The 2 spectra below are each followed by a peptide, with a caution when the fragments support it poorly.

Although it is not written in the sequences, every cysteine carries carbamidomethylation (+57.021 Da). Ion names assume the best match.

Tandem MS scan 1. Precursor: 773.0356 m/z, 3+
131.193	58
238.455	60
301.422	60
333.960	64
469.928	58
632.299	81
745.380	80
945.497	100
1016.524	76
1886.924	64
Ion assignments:
- y5, 632.299
- y6, 745.380
- y8, 945.497
- y9, 1016.524
Suggested sequence: YGPEFADAYSSLASLLAEQER 0.60

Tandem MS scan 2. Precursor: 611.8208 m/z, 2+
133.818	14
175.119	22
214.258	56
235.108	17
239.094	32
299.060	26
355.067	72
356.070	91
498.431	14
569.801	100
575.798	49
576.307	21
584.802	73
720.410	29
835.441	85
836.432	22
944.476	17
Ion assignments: none made
Suggested sequence: unassigned

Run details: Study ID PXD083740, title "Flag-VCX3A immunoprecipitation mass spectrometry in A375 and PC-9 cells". Sample organism: Homo sapiens. Nuclear extracts by sequential fractionation, anti-Flag immunoprecipitation with Protein A/G beads, acid elution, trypsin digestion; label-free DDA LC-MS/MS on Q Exactive HF Orbitrap. Proteins were cut into peptides with trypsin. Setup: Q Exactive HF, HCD.